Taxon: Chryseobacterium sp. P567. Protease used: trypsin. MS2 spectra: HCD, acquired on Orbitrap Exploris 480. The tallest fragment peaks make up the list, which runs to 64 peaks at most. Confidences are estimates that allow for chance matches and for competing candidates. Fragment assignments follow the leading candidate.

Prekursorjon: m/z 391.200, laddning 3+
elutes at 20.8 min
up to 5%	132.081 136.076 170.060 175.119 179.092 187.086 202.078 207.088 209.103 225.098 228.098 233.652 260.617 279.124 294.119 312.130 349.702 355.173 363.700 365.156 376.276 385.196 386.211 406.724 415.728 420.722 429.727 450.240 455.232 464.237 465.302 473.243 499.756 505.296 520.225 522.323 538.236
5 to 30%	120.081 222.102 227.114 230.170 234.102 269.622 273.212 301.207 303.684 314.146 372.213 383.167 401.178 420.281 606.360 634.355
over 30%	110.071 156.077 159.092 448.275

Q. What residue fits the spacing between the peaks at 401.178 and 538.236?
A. Observed difference: 137.058. Matching residue: histidine (H). Residue mass: 137.059.

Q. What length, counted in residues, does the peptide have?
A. A total of 8 residues.

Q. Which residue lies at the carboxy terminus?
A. H = histidine.

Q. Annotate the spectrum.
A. imm(H) 110.071, imm(F) 120.081, y1 156.077, imm(W) 159.092, HS-H2O internal 207.088, y2-H2O 209.103, HS internal 225.098, y2 227.114, cleaved tag 230.170, y5-H2O^2+ 260.617, y5^2+ 269.622, a1 273.212, HSS-H2O internal 294.119, b1 301.207, HSS internal 312.130, y3 314.146, y4-H2O 383.167, p-H2O^3+ 385.196, b4^2+ 386.211, y4 401.178, a2 420.281, b5-H2O^2+ 420.722, b5^2+ 429.727, b2 448.275, b6-H2O^2+ 464.237, b6^2+ 473.243, b7-H2O^2+ 499.756, y5-H2O 520.225, y5 538.236, a3 606.360, b3 634.355

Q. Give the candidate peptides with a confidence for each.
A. (+229.16)-AFWHSSAH, 99%

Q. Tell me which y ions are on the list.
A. y1, y2, y3, y4 and y5.

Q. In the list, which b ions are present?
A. b1, b2, b3, b4, b5 and b6.